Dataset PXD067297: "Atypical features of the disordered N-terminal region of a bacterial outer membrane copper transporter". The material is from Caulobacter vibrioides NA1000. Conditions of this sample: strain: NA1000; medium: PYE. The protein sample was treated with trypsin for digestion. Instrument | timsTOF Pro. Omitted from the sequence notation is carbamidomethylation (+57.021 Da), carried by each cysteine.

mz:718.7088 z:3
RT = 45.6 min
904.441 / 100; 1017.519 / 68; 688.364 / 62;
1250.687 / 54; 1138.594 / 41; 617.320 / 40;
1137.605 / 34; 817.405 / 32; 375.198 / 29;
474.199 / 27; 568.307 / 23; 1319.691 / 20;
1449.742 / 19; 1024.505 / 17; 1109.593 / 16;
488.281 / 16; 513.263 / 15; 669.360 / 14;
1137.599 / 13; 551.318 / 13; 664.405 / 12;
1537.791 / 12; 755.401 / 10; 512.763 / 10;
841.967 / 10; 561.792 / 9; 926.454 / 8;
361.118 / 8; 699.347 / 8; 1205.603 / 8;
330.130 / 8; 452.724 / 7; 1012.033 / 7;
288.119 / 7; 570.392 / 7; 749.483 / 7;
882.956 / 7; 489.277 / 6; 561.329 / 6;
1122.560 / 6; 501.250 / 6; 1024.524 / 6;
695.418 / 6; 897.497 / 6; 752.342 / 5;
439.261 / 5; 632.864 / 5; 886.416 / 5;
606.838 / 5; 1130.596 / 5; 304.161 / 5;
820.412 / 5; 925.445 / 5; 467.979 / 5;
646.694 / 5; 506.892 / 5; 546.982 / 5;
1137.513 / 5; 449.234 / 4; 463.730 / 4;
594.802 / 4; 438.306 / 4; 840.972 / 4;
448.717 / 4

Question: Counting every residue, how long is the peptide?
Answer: It contains 19 residues.

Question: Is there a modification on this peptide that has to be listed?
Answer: No reportable modification.

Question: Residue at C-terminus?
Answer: That is arginine (R).

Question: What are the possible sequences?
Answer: MNDLPKPEVLISEAEIAER
Est. probability: 99%
Other possibilities: none found

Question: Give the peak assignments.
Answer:
ion	m/z
y8	904.441
y9	1017.519
y6	688.364
b11	1250.687
y5	617.320
y7	817.405
y3	375.198
b4	474.199
b12-H2O	1319.691
b13-NH3	1449.742
b9	1024.505
y4	488.281
b12++	669.360
b10	1137.599
internal-PKPEV	551.318
internal-PKPEVL	664.405
b14	1537.791
b9++	512.763
b3	361.118
b6	699.347
internal-EAE	330.130
y8++	452.724
y18++	1012.033
internal-SEA	288.119
y16++	897.497
y8-H2O	886.416
y11-NH3++	606.838
y10	1130.596
y2	304.161
b8	925.445
y15++	840.972